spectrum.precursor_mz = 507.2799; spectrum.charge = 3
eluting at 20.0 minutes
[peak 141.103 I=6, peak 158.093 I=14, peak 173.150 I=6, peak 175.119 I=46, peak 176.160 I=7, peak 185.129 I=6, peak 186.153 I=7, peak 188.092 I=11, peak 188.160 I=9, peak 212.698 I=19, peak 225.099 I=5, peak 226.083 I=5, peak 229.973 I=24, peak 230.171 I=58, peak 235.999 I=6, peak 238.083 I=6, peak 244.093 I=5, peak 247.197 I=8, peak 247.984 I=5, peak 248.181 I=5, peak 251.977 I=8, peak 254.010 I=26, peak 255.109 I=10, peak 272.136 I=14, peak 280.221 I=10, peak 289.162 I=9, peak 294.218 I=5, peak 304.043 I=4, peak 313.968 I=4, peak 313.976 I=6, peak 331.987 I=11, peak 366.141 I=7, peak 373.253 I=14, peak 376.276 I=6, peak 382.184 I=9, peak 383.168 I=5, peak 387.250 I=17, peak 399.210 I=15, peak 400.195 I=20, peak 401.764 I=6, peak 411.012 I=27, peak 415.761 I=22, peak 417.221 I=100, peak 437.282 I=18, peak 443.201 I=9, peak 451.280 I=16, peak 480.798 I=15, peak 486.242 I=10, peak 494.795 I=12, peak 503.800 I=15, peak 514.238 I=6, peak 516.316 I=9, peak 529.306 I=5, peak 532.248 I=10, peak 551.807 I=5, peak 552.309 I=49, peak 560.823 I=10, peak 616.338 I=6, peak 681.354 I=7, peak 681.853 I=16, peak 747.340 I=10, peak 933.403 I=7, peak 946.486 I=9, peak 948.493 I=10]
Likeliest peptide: [TMT6plex]-K[TMT6plex]GEGASN[Deamidated]QNR
Confidence: confident
Other possibilities: -
PTMs: a TMT 6/10/11-plex tag on the N-terminus, a TMT 6/10/11-plex tag on K1 and deamidation on N7
Calculated monoisotopic mass: 1518.8156 Da
Bond coverage: 8 of 9
Source protein: Ribosome-binding protein 1 (Rrbp1, Q99PL5)
Observed mass: 1518.818 Da
Order not shown by the fragments: G2-E3
Explained peaks: y1-NH3 = 158.09 | y1 = 175.12 | tag ion = 230.17 | internal N[Deamidated]Q = 244.09 | y2-NH3 = 272.14 | y2 = 289.16 | b1(2+) = 294.22 | b3(2+) = 387.25 | y3-H2O = 399.21 | y3-NH3 = 400.20 | b4(2+) = 415.76 | y3 = 417.22 | b5(2+) = 451.28 | b6(2+) = 494.80 | y4-H2O = 514.24 | y4 = 532.25 | b7(2+) = 552.31 | b8(2+) = 616.34 | y7 = 747.34 | y9 = 933.40

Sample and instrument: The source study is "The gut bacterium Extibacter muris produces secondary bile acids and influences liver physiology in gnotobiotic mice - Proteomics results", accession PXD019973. The biological material was derived from Mus musculus. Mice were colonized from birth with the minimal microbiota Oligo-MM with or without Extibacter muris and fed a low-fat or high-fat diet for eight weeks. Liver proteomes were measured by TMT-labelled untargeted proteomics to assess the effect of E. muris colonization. Sample conditions: material: liver. Digestion: trypsin. Mass spectrometer used: Q Exactive HF.